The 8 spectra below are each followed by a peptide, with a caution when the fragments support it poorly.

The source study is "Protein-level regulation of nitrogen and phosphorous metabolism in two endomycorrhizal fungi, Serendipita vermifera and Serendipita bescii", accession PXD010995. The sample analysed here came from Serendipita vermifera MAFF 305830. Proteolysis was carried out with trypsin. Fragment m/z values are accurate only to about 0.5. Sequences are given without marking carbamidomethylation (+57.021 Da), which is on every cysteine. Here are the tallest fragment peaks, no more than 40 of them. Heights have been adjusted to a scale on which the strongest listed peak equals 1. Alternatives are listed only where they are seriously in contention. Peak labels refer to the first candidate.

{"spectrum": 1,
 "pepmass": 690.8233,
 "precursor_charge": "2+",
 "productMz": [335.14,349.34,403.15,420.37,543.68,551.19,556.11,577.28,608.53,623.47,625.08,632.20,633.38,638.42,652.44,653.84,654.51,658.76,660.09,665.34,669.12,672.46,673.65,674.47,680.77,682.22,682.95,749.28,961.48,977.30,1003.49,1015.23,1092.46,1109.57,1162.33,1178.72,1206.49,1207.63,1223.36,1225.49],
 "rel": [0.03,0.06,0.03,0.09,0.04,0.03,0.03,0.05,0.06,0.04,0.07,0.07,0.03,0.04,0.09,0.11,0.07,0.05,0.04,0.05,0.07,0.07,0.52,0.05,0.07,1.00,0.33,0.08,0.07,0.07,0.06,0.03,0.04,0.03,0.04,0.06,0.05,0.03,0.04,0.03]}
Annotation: y3-NH3 403.15 | y3 420.37 | b5 632.20 | b5 isotope 633.38 | prec-H2O(2+) 682.22 | y6 749.28 | b8 961.48 | b9 1092.46 | b10 1206.49 | b10 isotope 1207.63
Rank 1: NTKHEISEMNR, carrying a sodium ion in place of a proton (+21.982 Da) at an undetermined site
Certainty: probable, 90%
From protein: Keratin, type II cytoskeletal 5 (KRT5, P13647)
Protein's organism: Homo sapiens

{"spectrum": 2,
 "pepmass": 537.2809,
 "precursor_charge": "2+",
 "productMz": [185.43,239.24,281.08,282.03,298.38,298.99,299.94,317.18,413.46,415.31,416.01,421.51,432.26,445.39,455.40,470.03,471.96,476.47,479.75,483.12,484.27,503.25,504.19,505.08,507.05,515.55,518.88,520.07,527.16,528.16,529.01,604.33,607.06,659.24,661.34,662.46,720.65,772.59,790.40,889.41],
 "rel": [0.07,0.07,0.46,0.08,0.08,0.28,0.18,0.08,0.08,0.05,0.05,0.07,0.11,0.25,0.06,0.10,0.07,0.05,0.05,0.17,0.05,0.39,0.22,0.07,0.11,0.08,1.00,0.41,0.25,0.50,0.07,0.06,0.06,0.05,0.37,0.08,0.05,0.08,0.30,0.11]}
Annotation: y3 317.18 | y4 432.26 | y9(2+) 445.39 | prec-H2O(2+) 528.16 | y6 604.33 | y7 661.34 | y7 isotope 662.46 | y8 790.40 | y9 889.41
Rank 1: IAVEGATDAAR
Certainty: confident, 99%
From protein: Plasma membrane ATPase (M408DRAFT_77215, A0A0C2X2J8)
Protein's organism: Serendipita vermifera
Stretches of unproven order: I1-A2, A6-T7, A9-R11

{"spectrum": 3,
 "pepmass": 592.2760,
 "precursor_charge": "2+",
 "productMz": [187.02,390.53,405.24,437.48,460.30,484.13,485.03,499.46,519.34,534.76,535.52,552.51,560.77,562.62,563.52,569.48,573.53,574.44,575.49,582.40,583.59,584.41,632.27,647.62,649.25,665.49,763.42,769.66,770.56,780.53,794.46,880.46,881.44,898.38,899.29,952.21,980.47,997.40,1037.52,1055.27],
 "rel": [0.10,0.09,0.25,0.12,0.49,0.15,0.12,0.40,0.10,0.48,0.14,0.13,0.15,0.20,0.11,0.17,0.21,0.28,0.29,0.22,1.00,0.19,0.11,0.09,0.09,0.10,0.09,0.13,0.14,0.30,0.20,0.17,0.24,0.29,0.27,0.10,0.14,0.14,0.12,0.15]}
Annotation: b2 187.02 | y9(2+) 499.46 | y5 519.34 | y10(2+) 534.76 | prec-H2O(2+) 583.59 | y6 632.27 | b6 665.49 | b7 794.46 | y8-H2O 880.46 | b8 881.44 | y8 898.38 | b9 980.47 | y9 997.40 | b10 1037.52
Rank 1: DAVEDLESVGK and a sodium ion in place of a proton (+21.982 Da), position not fixed by the fragments
Certainty: probable, 90%
From protein: Dermcidin (DCD, P81605)
Protein's organism: Homo sapiens

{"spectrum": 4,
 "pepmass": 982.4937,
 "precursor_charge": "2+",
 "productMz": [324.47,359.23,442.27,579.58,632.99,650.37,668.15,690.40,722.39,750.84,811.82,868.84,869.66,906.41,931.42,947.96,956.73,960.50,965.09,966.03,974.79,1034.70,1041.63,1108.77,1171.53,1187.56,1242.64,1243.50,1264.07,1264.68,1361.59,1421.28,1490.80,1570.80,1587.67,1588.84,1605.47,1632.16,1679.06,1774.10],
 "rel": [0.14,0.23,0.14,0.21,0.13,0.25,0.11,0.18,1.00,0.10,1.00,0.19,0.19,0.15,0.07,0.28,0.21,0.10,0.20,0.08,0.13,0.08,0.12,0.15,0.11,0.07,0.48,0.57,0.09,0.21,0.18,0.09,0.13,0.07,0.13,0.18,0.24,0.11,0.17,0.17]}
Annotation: no assignments
Rank 1: no reliable match

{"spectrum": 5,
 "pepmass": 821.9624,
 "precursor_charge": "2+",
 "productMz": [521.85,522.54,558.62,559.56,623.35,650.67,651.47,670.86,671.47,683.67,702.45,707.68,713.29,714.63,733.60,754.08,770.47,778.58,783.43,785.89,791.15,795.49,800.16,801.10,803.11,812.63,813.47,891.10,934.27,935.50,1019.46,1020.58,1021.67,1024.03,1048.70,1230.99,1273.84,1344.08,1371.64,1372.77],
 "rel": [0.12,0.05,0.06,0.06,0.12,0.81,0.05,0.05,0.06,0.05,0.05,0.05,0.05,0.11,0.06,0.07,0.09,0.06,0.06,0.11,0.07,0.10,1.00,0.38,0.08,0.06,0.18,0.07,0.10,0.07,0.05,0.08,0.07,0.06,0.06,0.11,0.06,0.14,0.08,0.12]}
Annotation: no assignments
Rank 1: none found

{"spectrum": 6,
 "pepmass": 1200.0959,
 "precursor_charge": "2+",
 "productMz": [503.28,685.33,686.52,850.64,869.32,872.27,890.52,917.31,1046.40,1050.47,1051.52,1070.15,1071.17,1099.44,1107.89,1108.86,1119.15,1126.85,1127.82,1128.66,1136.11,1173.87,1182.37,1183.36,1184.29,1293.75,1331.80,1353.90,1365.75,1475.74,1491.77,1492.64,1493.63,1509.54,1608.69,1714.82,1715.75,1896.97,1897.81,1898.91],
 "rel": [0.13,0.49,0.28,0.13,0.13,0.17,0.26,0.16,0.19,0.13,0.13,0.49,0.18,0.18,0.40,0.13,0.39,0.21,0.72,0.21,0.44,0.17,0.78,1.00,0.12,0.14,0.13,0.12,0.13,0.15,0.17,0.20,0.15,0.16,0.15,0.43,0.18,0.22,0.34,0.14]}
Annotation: y4 503.28 | y15(2+) 869.32 | b8-H2O 872.27 | b8 890.52 | y8 917.31 | y9 1046.40 | b19(2+) 1070.15 | y19(2+) 1107.89 | y13-NH3 1492.64 | y13-NH3 isotope 1493.63 | y13 1509.54 | y14 1608.69 | b17 1896.97
Rank 1: LASYLDKVQALEEANNDLENK, carrying a sodium ion in place of a proton (+21.982 Da) at an undetermined site
Certainty: possible, 40%

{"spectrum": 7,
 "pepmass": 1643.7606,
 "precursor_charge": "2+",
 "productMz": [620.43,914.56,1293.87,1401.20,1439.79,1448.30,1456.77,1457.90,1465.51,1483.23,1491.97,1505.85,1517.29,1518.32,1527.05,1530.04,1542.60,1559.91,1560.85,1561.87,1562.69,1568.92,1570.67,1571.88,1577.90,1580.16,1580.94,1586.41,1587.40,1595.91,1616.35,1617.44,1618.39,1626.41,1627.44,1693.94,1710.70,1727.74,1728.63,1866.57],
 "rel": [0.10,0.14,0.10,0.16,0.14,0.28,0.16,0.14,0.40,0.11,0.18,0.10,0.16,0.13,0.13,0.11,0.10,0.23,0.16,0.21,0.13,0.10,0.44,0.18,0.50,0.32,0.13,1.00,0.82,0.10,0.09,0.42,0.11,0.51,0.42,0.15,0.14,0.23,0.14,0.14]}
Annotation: no assignments
Rank 1: unidentified

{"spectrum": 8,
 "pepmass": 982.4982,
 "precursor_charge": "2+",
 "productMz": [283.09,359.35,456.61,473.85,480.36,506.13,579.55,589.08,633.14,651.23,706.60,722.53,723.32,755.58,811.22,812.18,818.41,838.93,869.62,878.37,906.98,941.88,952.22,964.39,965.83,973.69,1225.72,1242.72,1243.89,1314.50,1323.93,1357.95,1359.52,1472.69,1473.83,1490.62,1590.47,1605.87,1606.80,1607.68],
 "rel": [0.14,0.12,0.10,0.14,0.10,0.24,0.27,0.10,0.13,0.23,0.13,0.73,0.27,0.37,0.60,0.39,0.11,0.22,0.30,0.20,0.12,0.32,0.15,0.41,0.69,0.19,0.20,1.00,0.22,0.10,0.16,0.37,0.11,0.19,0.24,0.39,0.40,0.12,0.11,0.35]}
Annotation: y3 359.35 | a5 579.55 | b6 722.53 | prec-H2O(2+) 973.69 | y11-NH3 1225.72 | y11 1242.72 | y11 isotope 1243.89 | y12 1357.95 | b13-H2O 1472.69 | b13-NH3 1473.83 | b13 1490.62 | b14 1605.87 | b14 isotope 1606.80
Rank 1: LNDLEDALQQAKEDLAR, carrying a sodium ion in place of a proton (+21.982 Da) at an undetermined site
Certainty: unlikely, 35%